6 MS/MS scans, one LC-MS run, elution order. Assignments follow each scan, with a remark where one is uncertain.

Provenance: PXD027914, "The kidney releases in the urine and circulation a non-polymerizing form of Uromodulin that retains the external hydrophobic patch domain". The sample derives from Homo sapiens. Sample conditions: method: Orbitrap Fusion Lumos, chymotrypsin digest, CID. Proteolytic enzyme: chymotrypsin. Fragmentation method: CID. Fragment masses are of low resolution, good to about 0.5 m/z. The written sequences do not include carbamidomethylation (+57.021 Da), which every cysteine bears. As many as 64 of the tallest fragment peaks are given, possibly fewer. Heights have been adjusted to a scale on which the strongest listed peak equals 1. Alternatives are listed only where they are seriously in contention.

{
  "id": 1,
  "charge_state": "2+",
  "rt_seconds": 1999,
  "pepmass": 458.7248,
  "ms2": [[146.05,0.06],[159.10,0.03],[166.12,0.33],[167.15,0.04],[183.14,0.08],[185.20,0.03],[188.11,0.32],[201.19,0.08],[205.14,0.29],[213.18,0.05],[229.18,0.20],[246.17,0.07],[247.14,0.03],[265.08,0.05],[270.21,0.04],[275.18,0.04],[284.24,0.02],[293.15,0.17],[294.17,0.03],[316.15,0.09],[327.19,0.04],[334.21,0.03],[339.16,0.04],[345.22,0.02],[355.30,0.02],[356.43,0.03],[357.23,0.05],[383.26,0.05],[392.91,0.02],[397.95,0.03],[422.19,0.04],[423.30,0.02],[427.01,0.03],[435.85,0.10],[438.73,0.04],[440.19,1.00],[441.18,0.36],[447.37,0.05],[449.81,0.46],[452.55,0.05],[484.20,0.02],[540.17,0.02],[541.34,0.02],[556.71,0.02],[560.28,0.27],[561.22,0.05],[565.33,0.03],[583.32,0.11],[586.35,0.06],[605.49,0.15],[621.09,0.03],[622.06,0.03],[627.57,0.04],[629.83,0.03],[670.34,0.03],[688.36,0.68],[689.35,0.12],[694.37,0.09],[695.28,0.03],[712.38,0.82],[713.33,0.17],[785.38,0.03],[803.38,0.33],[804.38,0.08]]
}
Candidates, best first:
1. LDKPEEW (almost certain)
Calculated monoisotopic mass: 915.4338 Da
Intensity explained: 53%
Backbone bonds with an ion: 5 of 6
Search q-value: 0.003
Stretches of unproven order: P4-E5
Annotated peaks:
- y1 +W, 205.14
- y2 +E, 334.21
- y4 +PE, 560.28
- y5 +K, 688.36
- y6 +D, 803.38
- b2 +LD, 229.18
- b3 +K, 357.23
- b5 +PE, 583.32
- b6 +E, 712.38
- y2-18, 316.15
- y5-18, 670.34
- y6-18, 785.38
- b3-18, 339.16
- b5-18, 565.33
- b6-18, 694.37
- a2, 201.19
- precursor-18^2, 449.81
- imm W, 159.10
- y4 13C, 561.22
- y5 13C, 689.35
- b6 13C, 713.33
- y6 13C, 804.38

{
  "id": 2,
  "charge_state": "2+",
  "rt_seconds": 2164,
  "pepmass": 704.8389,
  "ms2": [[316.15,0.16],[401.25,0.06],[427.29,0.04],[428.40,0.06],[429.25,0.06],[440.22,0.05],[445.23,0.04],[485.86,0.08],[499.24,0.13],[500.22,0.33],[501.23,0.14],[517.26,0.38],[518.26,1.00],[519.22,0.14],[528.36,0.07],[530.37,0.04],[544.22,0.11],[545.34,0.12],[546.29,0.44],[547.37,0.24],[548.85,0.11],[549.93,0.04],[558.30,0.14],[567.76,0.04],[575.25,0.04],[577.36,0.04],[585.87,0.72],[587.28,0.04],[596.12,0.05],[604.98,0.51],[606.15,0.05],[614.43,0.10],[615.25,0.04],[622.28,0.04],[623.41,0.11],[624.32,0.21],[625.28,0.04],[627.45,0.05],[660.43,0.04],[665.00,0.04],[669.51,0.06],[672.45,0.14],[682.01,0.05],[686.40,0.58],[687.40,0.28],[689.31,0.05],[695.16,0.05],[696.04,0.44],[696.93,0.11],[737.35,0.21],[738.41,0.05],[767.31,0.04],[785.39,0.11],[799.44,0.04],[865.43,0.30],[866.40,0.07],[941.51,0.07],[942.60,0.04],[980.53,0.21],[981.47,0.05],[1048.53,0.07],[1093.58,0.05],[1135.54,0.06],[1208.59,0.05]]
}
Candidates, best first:
1. AEDLDKLRNDGY (almost certain)
Calculated monoisotopic mass: 1407.6630 Da
Intensity explained: 42%
Backbone bonds with an ion: 10 of 11
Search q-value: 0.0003
Stretches of unproven order: N9-D10
Annotated peaks:
- y5, 624.32
- y6 +L, 737.35
- y7 +K, 865.43
- y8 +D, 980.53
- y9 +L, 1093.58
- y10 +D, 1208.59
- y10^2, 604.98
- y11^2 +E, 669.51
- b3 +AED, 316.15
- b4 +L, 429.25
- b5 +D, 544.22
- b6 +K, 672.45
- b7 +L, 785.39
- b8 +R, 941.51
- b10^2 +ND, 585.87
- b11^2 +G, 614.43
- b7-18, 767.31
- a4, 401.25
- precursor-18^2, 696.04
- y5 13C, 625.28
- y6 13C, 738.41
- y7 13C, 866.40
- b8 13C, 942.60
- y8 13C, 981.47

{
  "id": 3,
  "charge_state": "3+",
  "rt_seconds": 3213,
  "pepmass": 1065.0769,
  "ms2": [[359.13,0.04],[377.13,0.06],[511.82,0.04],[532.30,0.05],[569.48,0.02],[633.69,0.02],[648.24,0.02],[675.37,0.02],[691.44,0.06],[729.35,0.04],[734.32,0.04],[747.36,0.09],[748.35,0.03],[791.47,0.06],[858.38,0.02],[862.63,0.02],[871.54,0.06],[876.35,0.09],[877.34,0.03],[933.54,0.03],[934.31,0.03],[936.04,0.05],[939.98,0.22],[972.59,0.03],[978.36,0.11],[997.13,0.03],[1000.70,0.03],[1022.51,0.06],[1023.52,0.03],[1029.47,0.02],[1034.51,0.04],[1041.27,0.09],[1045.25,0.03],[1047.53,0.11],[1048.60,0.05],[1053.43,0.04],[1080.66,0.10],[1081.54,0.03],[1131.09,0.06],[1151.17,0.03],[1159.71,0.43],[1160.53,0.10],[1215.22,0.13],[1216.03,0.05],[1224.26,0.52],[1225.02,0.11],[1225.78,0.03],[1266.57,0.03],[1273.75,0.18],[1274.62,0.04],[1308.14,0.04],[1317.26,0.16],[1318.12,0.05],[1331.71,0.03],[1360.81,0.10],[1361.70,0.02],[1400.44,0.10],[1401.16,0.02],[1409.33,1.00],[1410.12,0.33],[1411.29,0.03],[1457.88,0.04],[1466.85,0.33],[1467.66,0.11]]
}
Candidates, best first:
1. CTDPSSVEGTCEECSIDEDCKSN[+0.9840]NGRW (more likely than not)
2. CTDPSSVEGTCEECSIDEDCKSNN[+0.9840]GRW (less likely)
Annotated peaks under the best match:
- y4, 532.30
- y6 +SN[+0.9840], 734.32
- y8 +CK, 1022.51
- y8^2, 511.82
- y10 +ED, 1266.57
- y11^2 +D, 691.44
- y13^2 +SI, 791.47
- y14^2 +C, 871.54
- y15^2 +E, 936.04
- y16^2 +E, 1000.70
- y17^2 +C, 1080.66
- y18^2 +T, 1131.09
- y19^2 +G, 1159.71
- y20^2 +E, 1224.26
- y21^2 +V, 1273.75
- y22^2 +S, 1317.26
- y23^2 +S, 1360.81
- y24^2 +P, 1409.33
- y24^3, 939.98
- y25^2 +D, 1466.85
- y25^3, 978.36
- b3 +CTD, 377.13
- b6 +PSS, 648.24
- b7 +V, 747.36
- b8 +E, 876.35
- b9 +G, 933.54
- b10 +T, 1034.51
- b23^2, 1331.71
- y20-18^2, 1215.22
- b3-18, 359.13
- b7-18, 729.35
- b8-18, 858.38
- y24-18^2 or y24-17^2, 1400.44
- b7 13C, 748.35
- b8 13C, 877.34
- y8 13C, 1023.52

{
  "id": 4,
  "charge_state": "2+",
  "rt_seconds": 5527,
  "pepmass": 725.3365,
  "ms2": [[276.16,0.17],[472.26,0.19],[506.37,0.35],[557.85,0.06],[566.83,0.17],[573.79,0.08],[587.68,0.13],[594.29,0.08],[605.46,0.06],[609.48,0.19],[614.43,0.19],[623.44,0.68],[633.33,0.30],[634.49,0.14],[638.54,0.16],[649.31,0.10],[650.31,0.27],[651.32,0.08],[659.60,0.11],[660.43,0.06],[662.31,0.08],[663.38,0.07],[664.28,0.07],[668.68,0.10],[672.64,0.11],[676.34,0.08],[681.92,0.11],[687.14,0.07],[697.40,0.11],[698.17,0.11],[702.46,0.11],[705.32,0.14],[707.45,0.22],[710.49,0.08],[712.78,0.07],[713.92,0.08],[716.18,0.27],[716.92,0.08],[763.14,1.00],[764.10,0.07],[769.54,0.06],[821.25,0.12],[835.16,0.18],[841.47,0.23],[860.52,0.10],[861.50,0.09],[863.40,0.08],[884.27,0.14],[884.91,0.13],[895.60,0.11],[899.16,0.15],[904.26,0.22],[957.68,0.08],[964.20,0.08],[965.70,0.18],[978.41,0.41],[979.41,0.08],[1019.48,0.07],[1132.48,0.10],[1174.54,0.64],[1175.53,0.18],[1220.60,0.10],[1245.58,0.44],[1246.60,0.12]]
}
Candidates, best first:
1. LSDDFREDPVAW (almost certain)
Calculated monoisotopic mass: 1448.6572 Da
Intensity explained: 29%
Backbone bonds with an ion: 5 of 11
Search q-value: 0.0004
Stretches of unproven order: L1-D4, F5-E7, P9-V10
Annotated peaks:
- y2 +AW, 276.16
- y4 +PV, 472.26
- y8, 1019.48
- b7, 863.40
- b8 +D, 978.41
- b10 +PV, 1174.54
- b11 +A, 1245.58
- b11^2, 623.44
- b8 13C, 979.41
- b10 13C, 1175.53
- b11 13C, 1246.60

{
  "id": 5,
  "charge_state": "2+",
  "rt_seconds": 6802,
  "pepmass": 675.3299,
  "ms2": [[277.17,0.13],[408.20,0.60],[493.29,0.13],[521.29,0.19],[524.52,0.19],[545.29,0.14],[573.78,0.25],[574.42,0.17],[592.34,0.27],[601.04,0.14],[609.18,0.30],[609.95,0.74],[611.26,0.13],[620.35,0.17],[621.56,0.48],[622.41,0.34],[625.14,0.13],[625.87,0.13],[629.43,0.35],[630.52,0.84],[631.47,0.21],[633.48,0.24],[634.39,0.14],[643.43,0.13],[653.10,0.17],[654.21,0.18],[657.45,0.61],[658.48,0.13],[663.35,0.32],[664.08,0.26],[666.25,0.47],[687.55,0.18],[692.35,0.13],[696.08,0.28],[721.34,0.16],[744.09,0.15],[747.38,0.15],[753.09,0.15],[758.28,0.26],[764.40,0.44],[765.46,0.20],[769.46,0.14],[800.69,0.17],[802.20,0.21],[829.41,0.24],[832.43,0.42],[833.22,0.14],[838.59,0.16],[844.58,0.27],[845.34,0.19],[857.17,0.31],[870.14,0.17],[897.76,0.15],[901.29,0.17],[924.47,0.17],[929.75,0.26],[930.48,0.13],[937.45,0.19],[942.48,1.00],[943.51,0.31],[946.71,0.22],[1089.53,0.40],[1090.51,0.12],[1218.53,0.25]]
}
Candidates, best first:
1. LEGLSEEAIM[+15.9949]EL (almost certain)
Calculated monoisotopic mass: 1348.6432 Da
Intensity explained: 31%
Backbone bonds with an ion: 7 of 11
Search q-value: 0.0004
Stretches of unproven order: L1-L4, S5-E6
Annotated peaks:
- y3 +M[+15.9949]EL, 408.20
- y4 +I, 521.29
- y5 +A, 592.34
- y6 +E, 721.34
- y8 +SE, 937.45
- b6, 629.43
- b7 +E, 758.28
- b8 +A, 829.41
- b9 +I, 942.48
- b10 +M[+15.9949], 1089.53
- b11 +E, 1218.53
- b6-18, 611.26
- b9-18, 924.47
- precursor-18^2, 666.25
- b9 13C, 943.51
- b10 13C, 1090.51

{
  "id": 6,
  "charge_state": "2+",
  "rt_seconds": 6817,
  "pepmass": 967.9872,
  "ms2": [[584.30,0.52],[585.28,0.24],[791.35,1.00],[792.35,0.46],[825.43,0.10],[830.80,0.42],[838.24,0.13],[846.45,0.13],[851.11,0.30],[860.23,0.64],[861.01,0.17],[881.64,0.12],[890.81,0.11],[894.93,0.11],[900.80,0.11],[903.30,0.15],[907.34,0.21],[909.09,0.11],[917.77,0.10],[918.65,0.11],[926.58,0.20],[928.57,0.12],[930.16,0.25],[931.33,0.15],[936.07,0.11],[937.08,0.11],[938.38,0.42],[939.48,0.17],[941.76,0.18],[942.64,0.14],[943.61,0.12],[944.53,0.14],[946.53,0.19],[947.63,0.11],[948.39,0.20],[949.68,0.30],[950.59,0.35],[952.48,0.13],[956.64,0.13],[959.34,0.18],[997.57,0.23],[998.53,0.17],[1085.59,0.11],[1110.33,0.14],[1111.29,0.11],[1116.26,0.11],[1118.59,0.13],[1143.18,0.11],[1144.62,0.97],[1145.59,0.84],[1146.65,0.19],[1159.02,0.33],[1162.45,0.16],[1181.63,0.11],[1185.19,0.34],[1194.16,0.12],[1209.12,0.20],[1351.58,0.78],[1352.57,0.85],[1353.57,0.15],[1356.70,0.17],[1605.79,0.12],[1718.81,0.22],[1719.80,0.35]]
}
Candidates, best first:
1. IGKVWPGSTAFPDFTNPT (highly likely)
Calculated monoisotopic mass: 1933.9574 Da
Intensity explained: 41%
Backbone bonds with an ion: 7 of 17
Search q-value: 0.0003
Stretches of unproven order: I1-W5, P6-S8, P12-D13, F14-N16, P17-T18
Annotated peaks:
- y7, 791.35
- y8 +F, 938.38
- y13, 1351.58
- b5, 584.30
- b8 +PGS, 825.43
- b9 +T, 926.58
- b10 +A, 997.57
- b11 +F, 1144.62
- b13 +PD, 1356.70
- b16 +FTN, 1718.81
- b5 13C, 585.28
- y7 13C, 792.35
- y8 13C, 939.48
- b10 13C, 998.53
- b11 13C, 1145.59